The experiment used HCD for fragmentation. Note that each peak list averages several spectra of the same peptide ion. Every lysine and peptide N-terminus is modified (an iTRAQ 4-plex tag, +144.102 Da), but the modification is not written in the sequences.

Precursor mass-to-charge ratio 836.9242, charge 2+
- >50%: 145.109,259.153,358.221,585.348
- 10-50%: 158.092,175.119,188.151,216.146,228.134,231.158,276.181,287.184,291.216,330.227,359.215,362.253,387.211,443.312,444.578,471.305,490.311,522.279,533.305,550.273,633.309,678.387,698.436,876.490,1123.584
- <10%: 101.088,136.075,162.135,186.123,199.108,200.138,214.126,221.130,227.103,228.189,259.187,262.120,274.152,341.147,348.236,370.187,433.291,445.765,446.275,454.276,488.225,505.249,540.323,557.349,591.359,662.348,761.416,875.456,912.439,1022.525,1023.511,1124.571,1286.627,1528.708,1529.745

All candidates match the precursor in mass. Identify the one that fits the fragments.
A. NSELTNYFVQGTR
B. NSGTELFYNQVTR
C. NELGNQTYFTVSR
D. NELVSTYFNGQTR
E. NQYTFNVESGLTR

E, which is NQYTFNVESGLTR. b and y ions with a match: 2 for A, 3 for B, 2 for C, 2 for D and 13 for E.

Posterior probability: 99%
Annotated peaks: 136.075 -> imm. Y, 145.109 -> intact tag, 158.092 -> y(1)-NH3+, 175.119 -> y(1)+, 231.158 -> a(1)+, 259.153 -> b(1)+, 359.215 -> a(2)+, 370.187 -> b(2)-NH3+, 387.211 -> b(2)+, 446.275 -> y(4)+, 522.279 -> a(3)+, 533.305 -> y(5)+, 550.273 -> b(3)+, 633.309 -> b(4)-H2O+, 662.348 -> y(6)+, 761.416 -> y(7)+, 875.456 -> y(8)+, 912.439 -> b(6)+, 1022.525 -> y(9)+, 1023.511 -> y(9)+ 13C, 1123.584 -> y(10)+, 1124.571 -> y(10)+ 13C, 1286.627 -> y(11)+